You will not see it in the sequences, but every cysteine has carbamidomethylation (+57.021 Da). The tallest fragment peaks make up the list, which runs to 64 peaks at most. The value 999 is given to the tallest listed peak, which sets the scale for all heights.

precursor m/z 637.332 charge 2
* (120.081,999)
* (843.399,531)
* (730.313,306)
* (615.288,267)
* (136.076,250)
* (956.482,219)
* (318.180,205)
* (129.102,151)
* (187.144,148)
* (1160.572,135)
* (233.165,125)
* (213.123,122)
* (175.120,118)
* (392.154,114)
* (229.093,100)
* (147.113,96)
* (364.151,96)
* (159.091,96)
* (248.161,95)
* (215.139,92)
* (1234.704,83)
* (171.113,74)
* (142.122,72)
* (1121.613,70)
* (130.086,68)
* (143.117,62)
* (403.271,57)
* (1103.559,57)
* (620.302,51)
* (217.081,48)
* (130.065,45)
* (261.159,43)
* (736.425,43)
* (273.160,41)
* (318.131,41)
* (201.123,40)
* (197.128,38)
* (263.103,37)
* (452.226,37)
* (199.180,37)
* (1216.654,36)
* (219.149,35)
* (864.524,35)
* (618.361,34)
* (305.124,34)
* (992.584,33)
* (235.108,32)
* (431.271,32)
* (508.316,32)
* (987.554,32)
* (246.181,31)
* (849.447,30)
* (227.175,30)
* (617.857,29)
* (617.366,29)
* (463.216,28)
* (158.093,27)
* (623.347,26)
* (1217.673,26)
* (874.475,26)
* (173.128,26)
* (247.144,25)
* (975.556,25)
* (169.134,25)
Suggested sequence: LGFILDYYNR
P(correct): 99%
Mods: none
Chemical formula: C61H88N14O16
Monoisotopic mass: 1272.6503 Da
Intensity explained: 60%
Residues the ladder does not order: Y8-N9
Ions assigned: 120.08 [immonium F] | 136.08 [immonium Y] | 143.12 [a2] | 158.09 [y1-NH3] | 171.11 [b2] | 175.12 [y1] | 199.18 [internal IL-CO] | 227.18 [internal IL] | 233.17 [internal FI-CO] | 261.16 [internal FI] | 318.18 [b3] | 403.27 [a4] | 431.27 [b4] | 452.23 [y3] | 615.29 [y4] | 730.31 [y5] | 843.40 [y6] | 956.48 [y7] | 1103.56 [y8] | 1160.57 [y9]
Likely co-fragmented peptide: ITTDFVLEQKLDFITK, charge 3, m/z 637.69; its peaks: 147.11 [y1] | 215.14 [b2] | 248.16 [y2] | 508.32 [y4] | 736.43 [y6] | 864.52 [y7] | 992.58 [y8] | 1121.61 [y9] | 1234.70 [y10]

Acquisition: The protease used was trypsin. Instrument used: Q Exactive HF. Fragmentation used: HCD.